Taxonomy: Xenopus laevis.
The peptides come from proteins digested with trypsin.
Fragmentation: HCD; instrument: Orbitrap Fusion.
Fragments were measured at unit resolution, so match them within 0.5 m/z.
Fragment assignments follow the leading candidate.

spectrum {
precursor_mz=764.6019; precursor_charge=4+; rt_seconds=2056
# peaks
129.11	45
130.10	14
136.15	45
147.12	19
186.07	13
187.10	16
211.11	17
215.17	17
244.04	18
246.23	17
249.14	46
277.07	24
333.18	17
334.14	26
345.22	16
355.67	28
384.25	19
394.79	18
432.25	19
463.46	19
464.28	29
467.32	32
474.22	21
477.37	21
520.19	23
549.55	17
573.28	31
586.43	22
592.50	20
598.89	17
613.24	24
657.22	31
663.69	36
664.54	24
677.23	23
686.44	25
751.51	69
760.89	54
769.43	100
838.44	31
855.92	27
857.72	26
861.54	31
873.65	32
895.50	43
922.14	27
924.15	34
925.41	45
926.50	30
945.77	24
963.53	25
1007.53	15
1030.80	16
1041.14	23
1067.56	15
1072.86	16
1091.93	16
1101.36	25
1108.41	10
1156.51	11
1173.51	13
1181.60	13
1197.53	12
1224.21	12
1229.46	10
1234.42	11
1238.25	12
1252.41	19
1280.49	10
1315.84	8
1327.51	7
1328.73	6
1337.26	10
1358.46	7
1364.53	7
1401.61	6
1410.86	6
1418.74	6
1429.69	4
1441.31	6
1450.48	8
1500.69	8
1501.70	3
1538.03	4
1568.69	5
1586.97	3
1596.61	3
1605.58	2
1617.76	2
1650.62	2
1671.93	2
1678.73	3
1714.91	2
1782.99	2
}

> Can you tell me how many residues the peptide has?
Number of residues: 29.

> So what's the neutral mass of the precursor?
With 1.00728 as the proton mass, (m/z − 1.00728) × 4 = 3054.378 Da.

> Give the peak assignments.
y_2 +AR 246.23, y_3 +V 345.22, y_4 +E 474.22, y_5 +V 573.28, y_6++ +H 355.67, y_7++ +G 384.25, y_8 +A 838.44, y_9 +S 925.41, y_9++ 463.46, y_11 +AA 1067.56, y_12++ +E 598.89, y_13 +M 1327.51, y_15++ +PL 769.43, y_24+++ 857.72, y_25+++ +I 895.50, b_2 +EG 187.10, b_12 1280.49, b_18+++ 663.69, b_19++ +A 1030.80, b_23++ 1173.51, b_25+++ +HV 861.54, b_28++ +EVA 1441.31, b_5-H2O 467.32, b_14-H2O 1500.69, a_12 1252.41, y_9 isotope 926.50, b_14-H2O isotope 1501.70

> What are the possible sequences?
* EGANIEDHNENGHTPLMEAASAGHVEVAR [high]